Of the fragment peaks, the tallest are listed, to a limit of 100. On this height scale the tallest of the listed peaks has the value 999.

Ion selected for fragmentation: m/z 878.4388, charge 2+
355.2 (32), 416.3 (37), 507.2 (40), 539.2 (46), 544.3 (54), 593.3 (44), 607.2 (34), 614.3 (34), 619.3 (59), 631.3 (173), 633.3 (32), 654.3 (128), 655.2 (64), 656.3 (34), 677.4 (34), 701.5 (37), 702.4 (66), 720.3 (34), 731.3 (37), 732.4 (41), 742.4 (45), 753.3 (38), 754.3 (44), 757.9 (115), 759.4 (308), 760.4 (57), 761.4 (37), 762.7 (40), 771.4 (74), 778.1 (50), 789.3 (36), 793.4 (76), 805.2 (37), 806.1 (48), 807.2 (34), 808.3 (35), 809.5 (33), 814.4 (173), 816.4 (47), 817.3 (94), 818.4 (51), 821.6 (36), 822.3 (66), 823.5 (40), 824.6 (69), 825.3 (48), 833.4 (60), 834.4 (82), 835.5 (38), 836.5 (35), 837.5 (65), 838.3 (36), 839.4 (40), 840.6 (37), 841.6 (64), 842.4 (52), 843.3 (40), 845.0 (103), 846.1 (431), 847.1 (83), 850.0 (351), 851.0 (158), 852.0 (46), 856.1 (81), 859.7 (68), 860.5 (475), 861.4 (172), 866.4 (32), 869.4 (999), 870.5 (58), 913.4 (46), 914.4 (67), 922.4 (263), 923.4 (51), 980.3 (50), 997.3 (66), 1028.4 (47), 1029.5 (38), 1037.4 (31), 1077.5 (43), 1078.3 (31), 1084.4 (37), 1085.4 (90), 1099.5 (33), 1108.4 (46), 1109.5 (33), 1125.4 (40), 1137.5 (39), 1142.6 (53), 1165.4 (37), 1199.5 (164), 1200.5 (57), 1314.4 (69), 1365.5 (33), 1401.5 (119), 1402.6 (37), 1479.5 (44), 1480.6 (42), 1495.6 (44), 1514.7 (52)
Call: QLLSN[+0.9840]GGYYGASQQLR (high, 98%)
PTMs: deamidation on N5 | Formula: C76H118N22O26 | Intensity explained: 45% | Bonds covered: 12 of 15 | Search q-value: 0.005
Matched peaks: 869.4 [prec-H2O^2] | 759.4 [y7] | 922.4 [y8] | 814.4 [y15^2] | 631.3 [y5] | 1199.5 [y11] | 654.3 [b7-NH3] | 1401.5 [y13] | 757.9 [y14^2] | 817.3 [b8-NH3] | 1085.4 [y9] | 834.4 [b8] | 997.3 [b9] | 702.4 [y6] | 655.2 [b7-NH3+i] | 1200.5 [y11+i] | 760.4 [y7+i] | 544.3 [y4] | 1142.6 [y10] | 1514.7 [y14] | 923.4 [y8+i] | 818.4 [b8-NH3+i] | 980.3 [b9-NH3] | 816.4 [b8-H2O] | 1108.4 [b11-NH3] | 539.2 [b5-H2O] | 742.4 [y7-NH3] | 835.5 [b8+i] | 416.3 [y3] | 1402.6 [y13+i] | 1109.5 [b11-NH3+i] | 355.2 [b3] | 1037.4 [b10-NH3]

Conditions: Spectra from Orbitrap Fusion ETD, fragmentation method CID. Expect fragment mass errors of up to 0.5 m/z. No biological sample was used; the peptides were synthesised.